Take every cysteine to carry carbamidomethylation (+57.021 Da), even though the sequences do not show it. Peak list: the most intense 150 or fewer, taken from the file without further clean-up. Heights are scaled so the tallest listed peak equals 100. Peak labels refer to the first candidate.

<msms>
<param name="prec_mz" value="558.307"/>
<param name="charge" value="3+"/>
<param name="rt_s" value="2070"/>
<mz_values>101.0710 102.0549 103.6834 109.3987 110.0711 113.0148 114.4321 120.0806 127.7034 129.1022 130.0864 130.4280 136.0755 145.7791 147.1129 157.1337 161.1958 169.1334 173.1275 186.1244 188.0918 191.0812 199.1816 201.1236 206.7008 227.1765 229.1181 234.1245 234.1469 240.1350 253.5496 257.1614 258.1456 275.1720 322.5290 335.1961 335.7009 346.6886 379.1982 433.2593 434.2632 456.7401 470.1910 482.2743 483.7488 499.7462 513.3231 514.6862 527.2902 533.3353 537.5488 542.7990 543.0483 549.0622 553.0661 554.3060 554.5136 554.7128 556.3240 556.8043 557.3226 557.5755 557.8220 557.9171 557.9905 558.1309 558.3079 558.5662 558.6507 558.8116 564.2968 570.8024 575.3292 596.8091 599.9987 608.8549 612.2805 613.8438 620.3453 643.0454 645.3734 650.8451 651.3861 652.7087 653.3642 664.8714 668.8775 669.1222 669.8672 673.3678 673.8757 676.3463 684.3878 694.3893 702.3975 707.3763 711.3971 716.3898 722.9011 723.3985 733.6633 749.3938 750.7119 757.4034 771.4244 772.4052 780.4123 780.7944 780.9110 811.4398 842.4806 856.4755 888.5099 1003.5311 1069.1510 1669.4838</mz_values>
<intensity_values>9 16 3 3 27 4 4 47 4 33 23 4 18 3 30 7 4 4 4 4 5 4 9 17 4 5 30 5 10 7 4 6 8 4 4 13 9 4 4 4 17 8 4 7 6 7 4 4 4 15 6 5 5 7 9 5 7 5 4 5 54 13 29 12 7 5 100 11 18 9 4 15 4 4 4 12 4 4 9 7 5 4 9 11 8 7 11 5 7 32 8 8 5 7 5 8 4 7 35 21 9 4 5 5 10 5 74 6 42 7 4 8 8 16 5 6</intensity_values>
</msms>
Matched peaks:
147.1129  y1 +K
234.1469  y2 +S
335.1961  y3 +T
434.2632  y4 +V
533.3353  y5 +V
608.8549  y11^2
673.3678  y12^2 +E
722.9011  y13^2 +V
482.2743  y13^3
780.4123  y14^2 +D
229.1181  b2 +LD
757.4034  b7
379.1982  b7^2
856.4755  b8 +V
1003.5311  b9 +F
570.8024  b10^2 +H
669.8672  b12^2 +VV
129.1022  y1-H2O
130.0864  y1-NH3
653.3642  y6-NH3
771.4244  y14-H2O^2
711.3971  b13-H2O^2
201.1236  a2
558.3079  prec^3
102.0549  E immonium
110.0711  H immonium
120.0806  F immonium
673.8757  y12^2 M+1
723.3985  y13^2 M+1
780.9110  y14^2 M+1
Top candidate: LDVEGRSVFHVVTSK, probability 99%
PTMs: none
Molecular formula: C74H121N21O23
Matched intensity: 53%
Cleavages seen: 12 of 14
Taxon: Homo sapiens
Neutral mass: 1671.899 Da
Residues whose order the peaks leave open: G5-S7

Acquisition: The sample material stems from Homo sapiens. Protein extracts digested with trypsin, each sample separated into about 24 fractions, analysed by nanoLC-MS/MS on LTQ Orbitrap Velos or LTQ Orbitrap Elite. The sample was digested using trypsin. Ions fragmented via HCD.